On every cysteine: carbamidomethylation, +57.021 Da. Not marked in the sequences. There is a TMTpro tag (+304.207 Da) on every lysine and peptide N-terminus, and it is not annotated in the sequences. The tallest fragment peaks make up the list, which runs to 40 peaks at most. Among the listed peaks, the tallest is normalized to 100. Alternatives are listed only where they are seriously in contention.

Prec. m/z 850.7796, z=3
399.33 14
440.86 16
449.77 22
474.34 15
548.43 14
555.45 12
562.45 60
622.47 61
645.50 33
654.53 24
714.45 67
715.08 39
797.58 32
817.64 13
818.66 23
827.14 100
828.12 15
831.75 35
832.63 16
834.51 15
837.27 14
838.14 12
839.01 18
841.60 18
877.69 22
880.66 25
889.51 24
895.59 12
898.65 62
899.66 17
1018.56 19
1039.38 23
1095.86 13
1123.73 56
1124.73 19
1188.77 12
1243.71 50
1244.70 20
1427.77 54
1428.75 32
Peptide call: LHLETPQPSPQEGGSVDIWR
Certainty: 99%
Other possibilities: none
Elemental formula: C107[13C]7H177N29[15N]2O35; Theoretical neutral mass: 2549.3199 Da; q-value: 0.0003; Protein: Cdc42 effector protein 2 (CDC42EP2, O14613); Residues: 133-152; Taxon: Homo sapiens
Interpreted peaks:
* 399.33 = b4^2
* 449.77 = b5^2
* 474.34 = y3
* 555.45 = b2
* 562.45 = b7^2
* 622.47 = y11^2
* 654.53 = b9^2
* 714.45 = y13^2
* 797.58 = b4
* 827.14 = y15^2
* 831.75 = b12^2
* 877.69 = y16^2
* 880.66 = b5-18
* 889.51 = y8
* 898.65 = b5
* 899.66 = b5 isotope
* 1018.56 = y9
* 1039.38 = b17^2
* 1095.86 = b18^2
* 1123.73 = b7
* 1124.73 = b7 isotope
* 1188.77 = b19^2
* 1243.71 = y11
* 1244.70 = y11 isotope
* 1427.77 = y13
* 1428.75 = y13 isotope

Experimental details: The sample was sourced from Homo sapiens. Conditions of this sample: strain: HEK293A; material: cells; extract: streptavidin pulldown of biotinylated proteins; multiplexed conditions: Galphaq(Q209L)-TurboID, Galphaq(wild type)-TurboID, TurboID-CaaX control. Protease used: trypsin. Measured on Orbitrap Fusion (CID). Fragments were measured at unit resolution, so match them within 0.5 m/z.